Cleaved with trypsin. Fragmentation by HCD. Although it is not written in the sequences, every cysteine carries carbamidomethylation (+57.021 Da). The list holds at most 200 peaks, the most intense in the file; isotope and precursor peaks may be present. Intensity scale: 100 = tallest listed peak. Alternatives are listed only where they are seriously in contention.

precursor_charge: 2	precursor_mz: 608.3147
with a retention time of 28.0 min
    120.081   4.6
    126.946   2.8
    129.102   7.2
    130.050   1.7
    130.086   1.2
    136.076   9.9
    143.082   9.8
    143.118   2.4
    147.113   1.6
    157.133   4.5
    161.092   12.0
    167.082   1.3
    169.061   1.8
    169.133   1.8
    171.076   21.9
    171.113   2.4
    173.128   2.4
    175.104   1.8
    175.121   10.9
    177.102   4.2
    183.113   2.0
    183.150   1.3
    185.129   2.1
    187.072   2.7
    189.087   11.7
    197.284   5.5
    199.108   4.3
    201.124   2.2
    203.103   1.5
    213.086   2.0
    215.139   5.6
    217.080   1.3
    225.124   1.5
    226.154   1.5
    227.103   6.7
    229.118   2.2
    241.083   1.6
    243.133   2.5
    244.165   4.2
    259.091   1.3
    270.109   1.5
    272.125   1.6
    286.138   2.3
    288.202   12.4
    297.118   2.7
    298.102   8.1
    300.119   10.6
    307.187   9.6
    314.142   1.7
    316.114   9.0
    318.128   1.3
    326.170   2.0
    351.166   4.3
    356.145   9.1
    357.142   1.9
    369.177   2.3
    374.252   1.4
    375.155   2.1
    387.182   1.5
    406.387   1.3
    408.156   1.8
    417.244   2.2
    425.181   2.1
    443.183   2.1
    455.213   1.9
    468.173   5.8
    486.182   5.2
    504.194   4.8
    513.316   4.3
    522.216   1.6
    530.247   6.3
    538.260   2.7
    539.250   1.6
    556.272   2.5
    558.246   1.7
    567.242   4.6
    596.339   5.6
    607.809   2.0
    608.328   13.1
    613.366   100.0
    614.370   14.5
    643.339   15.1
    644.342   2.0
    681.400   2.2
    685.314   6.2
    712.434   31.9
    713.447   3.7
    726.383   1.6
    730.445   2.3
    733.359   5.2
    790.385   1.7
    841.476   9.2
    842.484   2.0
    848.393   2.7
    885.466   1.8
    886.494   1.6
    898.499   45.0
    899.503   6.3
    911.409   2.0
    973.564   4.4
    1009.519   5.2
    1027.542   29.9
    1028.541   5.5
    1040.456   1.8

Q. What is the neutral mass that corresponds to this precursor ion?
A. The neutral mass is 1214.615 Da, from (m/z − 1.00728) × 2.

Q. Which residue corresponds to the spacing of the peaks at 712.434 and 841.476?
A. The two peaks differ by 129.042; this matches glutamate (E), residue mass 129.043.

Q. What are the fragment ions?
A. 175.121 [y1 +R], 288.202 [y2 +L], 417.244 [y3 +E], 613.366 [y5 +PV], 307.187 [y5++], 712.434 [y6 +V], 841.476 [y7 +E], 898.499 [y8 +G], 1027.542 [y9 +E], 189.087 [b2 +ST], 318.128 [b3 +E], 375.155 [b4 +G], 504.194 [b5 +E], 596.339 [y5-NH3], 171.076 [b2-H2O], 300.119 [b3-H2O], 357.142 [b4-H2O], 486.182 [b5-H2O], 161.092 [a2], 169.061 [EG-H2O internal], 187.072 [EG internal], 201.124 [EV-CO internal], 215.139 [EL-CO internal], 225.124 [EL-H2O internal], 229.118 [EV internal], 243.133 [EL internal], 286.138 [GEV internal], 298.102 [EGE-H2O internal], 316.114 [EGE internal], 326.170 [EVP internal], 614.370 [y5 isotope], 842.484 [y7 isotope], 899.503 [y8 isotope], 1028.541 [y9 isotope]

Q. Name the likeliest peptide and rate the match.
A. STEGEVPVELR
Assignment confidence: firm